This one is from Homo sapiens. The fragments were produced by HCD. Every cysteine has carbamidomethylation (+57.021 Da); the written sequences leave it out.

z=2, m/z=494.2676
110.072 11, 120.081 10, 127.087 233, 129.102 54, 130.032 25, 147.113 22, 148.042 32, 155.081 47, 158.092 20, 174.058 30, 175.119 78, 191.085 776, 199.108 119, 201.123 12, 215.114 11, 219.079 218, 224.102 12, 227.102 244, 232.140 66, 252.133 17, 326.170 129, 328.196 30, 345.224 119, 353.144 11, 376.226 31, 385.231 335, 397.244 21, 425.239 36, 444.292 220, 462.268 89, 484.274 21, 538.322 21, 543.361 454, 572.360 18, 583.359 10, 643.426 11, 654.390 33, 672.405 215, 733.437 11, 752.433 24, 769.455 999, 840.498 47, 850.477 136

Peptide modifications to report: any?
Yes, the peptide carries oxidation on M1.

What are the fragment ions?
175.12: y1 +R
232.14: y2 +G
345.22: y3 +L
444.29: y4 +V
543.36: y5 +V
672.41: y6 +E
769.46: y7 +P
385.23: y7++
840.50: y8 +A
219.08: b2 +M[+15.9949]A
158.09: y1-NH3
215.11: y2-NH3
328.20: y3-NH3
654.39: y6-H2O
752.43: y7-NH3
376.23: y7-H2O++
155.08: b2-CH4SO
252.13: b3-CH4SO
191.09: a2
462.27: precursor-CH4SO++
199.11: int. PE-CO
227.10: int. PE
326.17: int. PEV
425.24: int. PEVV
538.32: int. PEVVL

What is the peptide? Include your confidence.
M[+15.9949]APEVVLGR (0.99)

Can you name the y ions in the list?
y1, y2, y3, y4, y5, y6, y7 and y8.

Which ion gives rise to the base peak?
m/z 769.455: y7, the last 7 residues (PEVVLGR), charge 1+.

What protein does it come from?
Mitogen-activated protein kinase kinase kinase 14 (MAP3K14, Q99558), residues 563 to 571.

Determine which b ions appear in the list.
b2.